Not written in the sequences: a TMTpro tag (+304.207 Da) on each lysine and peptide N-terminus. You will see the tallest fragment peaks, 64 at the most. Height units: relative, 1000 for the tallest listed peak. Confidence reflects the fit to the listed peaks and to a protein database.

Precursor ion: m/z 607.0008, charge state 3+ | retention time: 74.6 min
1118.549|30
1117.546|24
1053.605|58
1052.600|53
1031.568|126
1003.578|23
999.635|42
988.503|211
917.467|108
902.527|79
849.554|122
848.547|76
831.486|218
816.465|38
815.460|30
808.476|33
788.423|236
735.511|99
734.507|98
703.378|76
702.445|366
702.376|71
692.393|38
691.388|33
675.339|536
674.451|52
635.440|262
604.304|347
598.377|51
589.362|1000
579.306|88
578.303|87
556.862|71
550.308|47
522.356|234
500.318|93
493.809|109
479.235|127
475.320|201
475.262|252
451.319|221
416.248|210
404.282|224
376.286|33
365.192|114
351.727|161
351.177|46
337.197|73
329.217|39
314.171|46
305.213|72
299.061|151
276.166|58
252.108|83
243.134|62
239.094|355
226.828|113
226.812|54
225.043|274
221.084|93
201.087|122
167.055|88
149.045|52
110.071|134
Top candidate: VANLEAQ[+0.9840]LAEAQTR
Confidence: 99%
Modified residues: deamidation on Q7
Elemental formula: C71[13C]7H132N20[15N]2O27
Theoretical neutral mass: 1817.9808 Da
Explained intensity: 51%
Observed mass: 1817.981 Da
Residues the ladder does not order: A11-Q12, T13-R14
Explained peaks: int. EA at 201.087, int. LE at 243.134, y2 at 276.166, whole tag at 305.213, int. LEA at 314.171, a1 at 376.286, b1 at 404.282, y4 at 475.262, b2 at 475.320, b3 at 589.362, y5 at 604.304, a4 at 674.451, y6 at 675.339, b4 at 702.445, y7 at 788.423, b5 at 831.486, b6 at 902.527, y8 at 917.467, y9 at 988.503, a7 at 1003.578, b7 at 1031.568, y10 at 1117.546, y10 isotope at 1118.549

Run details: Digestion enzyme: trypsin. Instrument | Orbitrap Fusion Lumos.